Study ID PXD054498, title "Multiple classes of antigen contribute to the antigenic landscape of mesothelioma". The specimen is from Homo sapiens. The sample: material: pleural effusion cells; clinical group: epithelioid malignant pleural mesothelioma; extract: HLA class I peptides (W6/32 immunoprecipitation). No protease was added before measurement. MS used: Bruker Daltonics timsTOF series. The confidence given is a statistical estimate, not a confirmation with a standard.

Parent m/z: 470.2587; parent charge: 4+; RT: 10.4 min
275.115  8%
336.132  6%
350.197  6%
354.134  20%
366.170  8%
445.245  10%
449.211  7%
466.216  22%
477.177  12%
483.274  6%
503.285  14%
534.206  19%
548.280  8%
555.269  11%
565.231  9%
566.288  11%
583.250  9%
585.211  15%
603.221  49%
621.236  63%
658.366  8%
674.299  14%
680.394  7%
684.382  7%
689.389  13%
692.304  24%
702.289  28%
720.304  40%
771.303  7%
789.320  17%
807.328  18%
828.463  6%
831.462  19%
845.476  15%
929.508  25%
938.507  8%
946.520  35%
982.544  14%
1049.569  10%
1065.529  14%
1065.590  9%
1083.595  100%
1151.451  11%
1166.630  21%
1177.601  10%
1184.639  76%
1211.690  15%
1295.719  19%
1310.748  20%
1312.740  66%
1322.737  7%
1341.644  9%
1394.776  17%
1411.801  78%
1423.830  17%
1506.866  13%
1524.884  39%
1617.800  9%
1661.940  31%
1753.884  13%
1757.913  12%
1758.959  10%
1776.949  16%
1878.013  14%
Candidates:
#1 TDHLVKTHTRVSVQRT [0.99]
Elemental formula: C79H136N28O25
Precursor error: -9.3 ppm
Backbone bonds with an ion: 12 of 15
Source protein: Small ribosomal subunit protein uS5 (RPS2, P15880)
Location: 270-285
Stretches of unproven order: V11-S12, V13-R15
Peak assignments:
| m/z | ion |
|---|---|
| 503.285 | y(4) |
| 689.389 | y(6) |
| 845.476 | y(7) |
| 946.520 | y(8) |
| 1083.595 | y(9) |
| 1184.639 | y(10) |
| 1312.740 | y(11) |
| 1411.801 | y(12) |
| 1524.884 | y(13) |
| 1661.940 | y(14) |
| 831.462 | y(14)(2+) |
| 1776.949 | y(15) |
| 354.134 | b(3) |
| 566.288 | b(5) |
| 1758.959 | b(15) |
| 828.463 | y(7)-NH3 |
| 929.508 | y(8)-NH3 |
| 1065.590 | y(9)-H2O |
| 1166.630 | y(10)-H2O |
| 1295.719 | y(11)-NH3 |
| 1394.776 | y(12)-NH3 |
| 1506.866 | y(13)-H2O |
| 336.132 | b(3)-H2O |
| 449.211 | b(4)-H2O |
| 548.280 | b(5)-H2O |
| 1878.013 | p |
| 366.170 | int. DHL |
Likely interfering peptide: HHSDGSVSL, 2+, precursor 469.72. Ions: b(4) 477.177, b(5) 534.206, b(6) 621.236, b(7) 720.304, b(8) 807.328